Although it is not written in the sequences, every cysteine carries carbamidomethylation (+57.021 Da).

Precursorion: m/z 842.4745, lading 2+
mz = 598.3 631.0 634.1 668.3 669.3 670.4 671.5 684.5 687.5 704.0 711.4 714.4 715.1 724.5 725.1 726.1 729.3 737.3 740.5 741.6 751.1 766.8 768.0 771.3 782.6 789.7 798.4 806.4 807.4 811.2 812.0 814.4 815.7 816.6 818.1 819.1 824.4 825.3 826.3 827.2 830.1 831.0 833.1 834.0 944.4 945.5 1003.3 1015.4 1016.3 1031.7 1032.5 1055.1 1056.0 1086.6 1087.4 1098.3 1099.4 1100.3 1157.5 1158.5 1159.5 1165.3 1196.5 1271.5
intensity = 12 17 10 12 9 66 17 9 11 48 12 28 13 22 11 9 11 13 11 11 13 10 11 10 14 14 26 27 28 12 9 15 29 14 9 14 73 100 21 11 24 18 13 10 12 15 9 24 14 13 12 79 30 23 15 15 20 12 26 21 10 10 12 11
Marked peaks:
m/z 729.3: y7+
m/z 944.4: y9+
m/z 1015.4: y10+
m/z 1086.6: y11+
m/z 1157.5: y12+
m/z 598.3: b6+
m/z 1016.3: y10+ 13C
m/z 1087.4: y11+ 13C
m/z 1158.5: y12+ 13C
Interpretation: KADVIAAANTAAEVALR [90%]
Molecular formula: C72H126N22O24; Calculated mass: 1682.9315 Da; Intensity explained: 12%; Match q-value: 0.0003; Order taken from the database: K1-I5, N9-T10, A11-R17

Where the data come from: The proteins had been digested by trypsin. The peptide ions were fragmented by CID. Fragments were measured at unit resolution, so match them within 0.5 m/z.